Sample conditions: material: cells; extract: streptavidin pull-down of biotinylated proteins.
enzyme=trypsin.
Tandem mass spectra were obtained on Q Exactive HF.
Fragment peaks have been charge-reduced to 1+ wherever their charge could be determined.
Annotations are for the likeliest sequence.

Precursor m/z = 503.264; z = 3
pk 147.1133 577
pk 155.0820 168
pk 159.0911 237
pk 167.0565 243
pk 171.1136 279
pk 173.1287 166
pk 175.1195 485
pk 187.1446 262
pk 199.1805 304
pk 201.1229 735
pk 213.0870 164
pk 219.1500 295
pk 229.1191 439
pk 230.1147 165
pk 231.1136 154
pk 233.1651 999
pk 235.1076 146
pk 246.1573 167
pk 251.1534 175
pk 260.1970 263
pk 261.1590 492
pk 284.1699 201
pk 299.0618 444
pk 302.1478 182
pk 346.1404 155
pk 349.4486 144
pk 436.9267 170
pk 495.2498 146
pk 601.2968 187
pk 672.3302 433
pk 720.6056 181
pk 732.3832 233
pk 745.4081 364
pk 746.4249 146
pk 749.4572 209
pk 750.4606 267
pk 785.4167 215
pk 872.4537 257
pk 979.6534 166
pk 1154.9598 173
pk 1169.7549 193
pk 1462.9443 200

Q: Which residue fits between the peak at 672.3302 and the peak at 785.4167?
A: Gap 113.0865: leucine or isoleucine (L/I), residue mass 113.0841.

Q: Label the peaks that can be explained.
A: {"147.1133": "y1+ +K", "284.1699": "y2+ +H", "601.2968": "y5+ +SET", "672.3302": "y6+ +A", "785.4167": "y7+ +I", "872.4537": "y8+ +S", "261.1590": "b2+ +IF", "233.1651": "a2+"}

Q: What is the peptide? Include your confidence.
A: IFVEFSIASETHK (0.99)

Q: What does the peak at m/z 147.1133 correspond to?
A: At m/z 147.1133: y1+, corresponding to the last residue (K), charge 1+.